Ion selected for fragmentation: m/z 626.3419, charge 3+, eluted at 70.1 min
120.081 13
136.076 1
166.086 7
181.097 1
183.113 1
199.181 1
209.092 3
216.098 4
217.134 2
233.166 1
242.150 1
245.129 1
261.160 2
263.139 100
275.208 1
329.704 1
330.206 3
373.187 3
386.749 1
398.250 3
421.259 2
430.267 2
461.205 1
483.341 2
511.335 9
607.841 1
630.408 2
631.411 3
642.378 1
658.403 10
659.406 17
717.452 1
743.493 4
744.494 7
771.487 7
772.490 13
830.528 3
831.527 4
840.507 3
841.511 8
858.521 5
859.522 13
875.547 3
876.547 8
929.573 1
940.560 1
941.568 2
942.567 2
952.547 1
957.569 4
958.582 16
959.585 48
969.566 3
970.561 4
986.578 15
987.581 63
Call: M(+15.99)EAILNDPFILITDKK
Confidence: probable, 90%
Calculated monoisotopic mass: 1876.0016 Da
Error: +1.2 ppm
Bonds covered: 4 of 15
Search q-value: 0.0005
Species: Dehalobacter restrictus
Precursor neutral mass: 1876.004 Da
Order not fixed by the main ion series: M1-I4, L5-F9, L11-D14
Identified fragments: 120.081: immonium F | 275.208: y2 | 461.205: b4 | 717.452: y6 | 830.528: y7 | 959.585: y8-H2O

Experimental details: Sample origin: Dehalobacter restrictus. The sample was digested using trypsin. Precursors were fragmented using HCD; instrument: Orbitrap Exploris 480.